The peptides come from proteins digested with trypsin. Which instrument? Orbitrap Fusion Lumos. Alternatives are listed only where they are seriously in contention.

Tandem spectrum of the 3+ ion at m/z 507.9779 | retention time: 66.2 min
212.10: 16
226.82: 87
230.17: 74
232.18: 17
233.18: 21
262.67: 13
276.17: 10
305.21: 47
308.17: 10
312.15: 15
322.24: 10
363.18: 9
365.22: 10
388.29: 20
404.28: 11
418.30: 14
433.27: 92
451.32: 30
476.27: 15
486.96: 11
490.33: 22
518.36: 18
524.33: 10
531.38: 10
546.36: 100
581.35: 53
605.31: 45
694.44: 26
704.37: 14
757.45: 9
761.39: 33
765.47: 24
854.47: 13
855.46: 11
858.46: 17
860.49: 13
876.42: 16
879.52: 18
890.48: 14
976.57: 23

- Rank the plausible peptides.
  [+304.2071]-QLPNALGHLVR
Confidence: very strong

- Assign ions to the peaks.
  y4 (524.33), y4++ (262.67), y5 (581.35), y6 (694.44), y7 (765.47), y8 (879.52), y9 (976.57), b1 (433.27), b2 (546.36), b4 (757.45), a2 (518.36), int LGH (308.17), tag ion (305.21)

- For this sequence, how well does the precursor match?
  Compared with the calculated m/z (507.9777), the error amounts to +0.4 ppm.

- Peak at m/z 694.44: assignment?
  Assignment for m/z 694.44: y6, i.e. the last 6 residues (LGHLVR), charge 1+.

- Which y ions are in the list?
  y4, y5, y6, y7, y8 and y9.